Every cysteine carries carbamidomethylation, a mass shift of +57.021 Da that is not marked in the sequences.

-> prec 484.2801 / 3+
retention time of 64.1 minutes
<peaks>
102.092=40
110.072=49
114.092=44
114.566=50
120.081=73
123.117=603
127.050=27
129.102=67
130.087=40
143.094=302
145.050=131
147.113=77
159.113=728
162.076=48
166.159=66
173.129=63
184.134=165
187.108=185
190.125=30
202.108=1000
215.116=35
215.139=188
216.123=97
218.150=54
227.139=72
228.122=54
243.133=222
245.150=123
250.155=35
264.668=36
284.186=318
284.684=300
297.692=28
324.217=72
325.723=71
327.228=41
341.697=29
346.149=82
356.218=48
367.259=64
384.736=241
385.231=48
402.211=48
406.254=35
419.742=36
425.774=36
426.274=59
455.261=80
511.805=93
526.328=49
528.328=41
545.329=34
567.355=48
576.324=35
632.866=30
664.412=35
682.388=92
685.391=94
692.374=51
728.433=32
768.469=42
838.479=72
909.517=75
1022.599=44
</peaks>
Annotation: 147.113 -> y1 +K | 218.150 -> y2 +A | 545.329 -> y5 +DVL | 682.388 -> y6 +H | 341.697 -> y6^2+ | 838.479 -> y8 +GV | 419.742 -> y8^2+ | 909.517 -> y9 +A | 455.261 -> y9^2+ | 1022.599 -> y10 +L | 511.805 -> y10^2+ | 576.324 -> y11^2+ +E | 632.866 -> y12^2+ +L | 187.108 -> b2 +SV | 129.102 -> y1-18 | 130.087 -> y1-17 | 159.113 -> a2 | 356.218 -> LEL internal | 110.072 -> imm H
Peptide: SVLELAGVHDVLAK
Estimated probability: 99%
Backbone bonds with an ion: 9 of 13
Observed mass: 1449.818 Da

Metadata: The sample was digested using trypsin. Spectra were recorded on Q Exactive HF-X using HCD fragmentation.